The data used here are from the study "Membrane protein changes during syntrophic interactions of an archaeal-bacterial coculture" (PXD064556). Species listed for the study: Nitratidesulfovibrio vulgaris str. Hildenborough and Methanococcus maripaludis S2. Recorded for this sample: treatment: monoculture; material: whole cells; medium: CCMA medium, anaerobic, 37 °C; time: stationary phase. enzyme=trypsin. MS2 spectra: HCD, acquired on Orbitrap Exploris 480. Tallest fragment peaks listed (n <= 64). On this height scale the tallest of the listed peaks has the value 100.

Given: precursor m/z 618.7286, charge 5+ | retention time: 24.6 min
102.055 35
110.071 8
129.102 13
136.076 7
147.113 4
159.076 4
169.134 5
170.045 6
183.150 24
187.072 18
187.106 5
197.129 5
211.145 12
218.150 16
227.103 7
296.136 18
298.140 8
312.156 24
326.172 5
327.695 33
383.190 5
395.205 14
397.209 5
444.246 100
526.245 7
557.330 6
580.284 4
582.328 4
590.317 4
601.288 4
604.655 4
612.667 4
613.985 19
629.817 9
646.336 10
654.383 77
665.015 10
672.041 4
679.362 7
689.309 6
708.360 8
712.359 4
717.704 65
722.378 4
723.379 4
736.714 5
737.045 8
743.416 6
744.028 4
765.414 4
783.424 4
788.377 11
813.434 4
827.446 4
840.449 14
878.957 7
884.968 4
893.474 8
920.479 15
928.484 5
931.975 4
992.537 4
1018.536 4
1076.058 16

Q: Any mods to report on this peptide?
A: Modifications to report: none.

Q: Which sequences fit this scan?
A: TGHVMYVKDQVGKPLDAPVDVGEPIPEAK
Estimated confidence: confident

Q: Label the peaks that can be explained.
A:
| m/z | ion |
|---|---|
| 444.246 | y4+ |
| 654.383 | y6+ |
| 717.704 | b20+++ |
| 102.055 | Imm-E |
| 327.695 | y6++ |
| 183.150 | internal PL-CO |
| 312.156 | internal PVD |
| 613.985 | b17+++ |
| 296.136 | b3+ |
| 187.072 | internal DA |
| 1076.058 | b20++ |
| 218.150 | y2+ |
| 920.479 | b17++ |
| 840.449 | y8+ |
| 395.205 | b4+ |
| 129.102 | y1-H2O+ |
| 211.145 | internal PL |
| 788.377 | b7+ |
| 646.336 | b18+++ |
| 629.817 | b11++ |
| 298.140 | internal PEA |
| 110.071 | Imm-H |
| 679.362 | b19+++ |
| 136.076 | Imm-Y |
| 526.245 | b5+ |
| 227.103 | internal EP |
| 689.309 | b6+ |
| 557.330 | y5+ |
| 326.172 | internal PLD |
| 169.134 | internal PV-CO |
| 383.190 | internal DAPV |
| 397.209 | internal PLDA |
| 197.129 | internal PV |
| 765.414 | y7-H2O+ |
| 147.113 | y1+ |
| 580.284 | b10++ |
| 159.076 | b2+ |
| 1018.536 | b19++ |
| 722.378 | b13++ |
| 783.424 | y7+ |
| 827.446 | b15++ |

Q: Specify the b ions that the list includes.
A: b2, b3, b4, b5, b6, b7, b10, b11, b13, b15, b17, b18, b19 and b20.

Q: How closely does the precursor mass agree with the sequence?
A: Theoretical m/z = 618.7253, thus error = +5.3 ppm.

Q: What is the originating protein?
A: Methyl-coenzyme M reductase subunit gamma (mcrG, Q6LWZ6, Methanococcus maripaludis), residues 185 to 213.